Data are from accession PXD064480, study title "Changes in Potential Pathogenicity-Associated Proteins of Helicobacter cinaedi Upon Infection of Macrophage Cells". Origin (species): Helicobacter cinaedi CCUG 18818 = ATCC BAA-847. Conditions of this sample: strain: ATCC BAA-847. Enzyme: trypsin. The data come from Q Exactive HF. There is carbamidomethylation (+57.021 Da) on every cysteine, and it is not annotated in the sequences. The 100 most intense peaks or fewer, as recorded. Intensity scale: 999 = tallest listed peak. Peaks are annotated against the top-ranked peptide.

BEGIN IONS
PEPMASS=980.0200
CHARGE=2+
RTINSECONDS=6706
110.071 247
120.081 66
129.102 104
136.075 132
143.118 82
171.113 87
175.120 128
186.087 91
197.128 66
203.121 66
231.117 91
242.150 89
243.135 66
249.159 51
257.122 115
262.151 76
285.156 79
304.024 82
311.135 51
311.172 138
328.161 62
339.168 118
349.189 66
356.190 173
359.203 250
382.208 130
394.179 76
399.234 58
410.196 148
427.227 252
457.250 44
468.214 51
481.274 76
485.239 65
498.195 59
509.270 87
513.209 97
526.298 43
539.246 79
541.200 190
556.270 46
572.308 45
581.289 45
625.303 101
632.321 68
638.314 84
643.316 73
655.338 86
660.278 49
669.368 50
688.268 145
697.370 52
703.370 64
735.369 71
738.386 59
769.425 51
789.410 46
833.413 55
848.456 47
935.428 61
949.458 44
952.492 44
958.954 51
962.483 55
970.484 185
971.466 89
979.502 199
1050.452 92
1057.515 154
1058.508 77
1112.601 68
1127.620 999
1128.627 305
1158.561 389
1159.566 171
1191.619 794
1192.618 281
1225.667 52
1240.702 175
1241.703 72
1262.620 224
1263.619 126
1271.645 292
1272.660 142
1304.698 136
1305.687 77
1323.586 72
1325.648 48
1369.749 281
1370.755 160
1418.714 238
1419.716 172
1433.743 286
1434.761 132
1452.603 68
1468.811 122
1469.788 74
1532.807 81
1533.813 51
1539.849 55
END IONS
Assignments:
ion	m/z
y1 +R	175.120
y2 +S	262.151
y3 +P	359.203
y5 +NV	572.308
y6 +Y	735.369
y7 +L	848.456
y10 +PVM(ox)	1191.619
y11 +I	1304.698
y12 +E	1433.743
y13 +V	1532.807
b2 +AV	171.113
b3 +A	242.150
b4 +N	356.190
b5 +A	427.227
b6 +V	526.298
b7 +E	655.338
y10-CH4SO	1127.620
y11-CH4SO	1240.702
y12-CH4SO	1369.749
y13-CH4SO	1468.811
y14-CH4SO	1539.849
b4-NH3	339.168
b5-NH3	410.196
b6-NH3	509.270
b7-NH3	638.314
a2	143.118
a5	399.234
int ANA	257.122
int VAN	285.156
int NVP	311.172
int IPVM(ox)	457.250
Imm-Y	136.075
y10-CH4SO 13C	1128.627
y10 13C	1192.618
y11-CH4SO 13C	1241.703
y12-CH4SO 13C	1370.755
y13 13C	1533.813
Putative peptide: AVANAVEIPVM(ox)LYNVPSR, 0.99
Elemental formula: C87H143N23O26S
Calculated mass: 1958.0295 Da
Explained intensity: 50%
Backbone bonds with an ion: 13 of 17
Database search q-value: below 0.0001
Protein: 4-hydroxy-tetrahydrodipicolinate synthase (dapA, A0AAI8MMT4)
Order not fixed by the main ion series: A1-V2, P9-M11, N14-V15